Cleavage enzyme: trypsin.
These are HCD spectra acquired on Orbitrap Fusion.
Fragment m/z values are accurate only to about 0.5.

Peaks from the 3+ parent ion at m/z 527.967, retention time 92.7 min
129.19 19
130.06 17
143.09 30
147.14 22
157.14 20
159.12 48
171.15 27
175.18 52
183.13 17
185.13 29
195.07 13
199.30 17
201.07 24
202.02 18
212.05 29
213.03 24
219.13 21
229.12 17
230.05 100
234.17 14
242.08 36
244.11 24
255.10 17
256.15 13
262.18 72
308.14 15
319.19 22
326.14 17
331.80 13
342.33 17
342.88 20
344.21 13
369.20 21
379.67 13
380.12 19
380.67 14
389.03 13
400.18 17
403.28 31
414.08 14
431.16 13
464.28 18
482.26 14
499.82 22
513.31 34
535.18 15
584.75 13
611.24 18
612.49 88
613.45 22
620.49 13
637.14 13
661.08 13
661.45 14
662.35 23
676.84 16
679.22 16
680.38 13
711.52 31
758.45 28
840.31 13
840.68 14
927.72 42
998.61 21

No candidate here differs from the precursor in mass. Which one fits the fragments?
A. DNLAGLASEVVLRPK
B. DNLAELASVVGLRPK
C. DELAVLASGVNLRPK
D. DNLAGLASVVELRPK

A: DNLAGLASEVVLRPK. For the b and y ions, the match counts are 18 for A, 12 for B, 6 for C and 16 for D.

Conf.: 99%
Explained peaks: 147.14 [y1]; 212.05 [b2-H2O]; 230.05 [b2]; 244.11 [y2]; 319.19 [b7-H2O++]; 326.14 [b3-NH3]; 400.18 [y3]; 414.08 [b4 or y12+++]; 464.28 [y8++]; 499.82 [y9++]; 513.31 [y4]; 612.49 [y5]; 613.45 [y5 isotope]; 620.49 [y12++]; 661.08 [b13-H2O++]; 676.84 [y13++]; 711.52 [y6]; 840.68 [y7]; 927.72 [y8]; 998.61 [y9]